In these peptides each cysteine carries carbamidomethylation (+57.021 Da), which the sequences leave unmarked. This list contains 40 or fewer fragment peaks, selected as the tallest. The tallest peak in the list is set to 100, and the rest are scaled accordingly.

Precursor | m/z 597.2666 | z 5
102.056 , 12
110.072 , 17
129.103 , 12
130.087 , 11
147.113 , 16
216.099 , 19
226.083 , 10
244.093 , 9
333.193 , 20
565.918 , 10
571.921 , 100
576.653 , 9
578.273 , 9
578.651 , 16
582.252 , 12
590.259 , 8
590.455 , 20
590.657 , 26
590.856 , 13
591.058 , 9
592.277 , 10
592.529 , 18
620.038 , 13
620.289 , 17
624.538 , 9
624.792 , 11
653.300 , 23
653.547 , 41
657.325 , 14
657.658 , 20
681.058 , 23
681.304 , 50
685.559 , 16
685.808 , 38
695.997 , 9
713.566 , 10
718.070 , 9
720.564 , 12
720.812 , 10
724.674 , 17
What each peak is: 147.113 -> y1+ +K, 333.193 -> y2+ +W, 657.325 -> y17+++, 724.674 -> y19+++ +SN[Deamidated], 244.093 -> b2+ +NE, 129.103 -> y1-H2O+, 130.087 -> y1-NH3+, 226.083 -> b2-H2O+, 216.099 -> a2+, 102.056 -> immonium E, 110.072 -> immonium H, 657.658 -> y17+++ iso1
Proposed peptide: NEEDEGHSN[Deamidated]SSPRHSEAATAQREEWK 0.30; else NEEDEGHSNSSPRHSEAATAQ[Deamidated]REEWK 0.20; else none of these 0.50
Localization is not certain.
Precursor neutral mass: 2981.297 Da

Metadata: The sample was sourced from Homo sapiens. The digestion used trypsin. Fragmentation was carried out by HCD.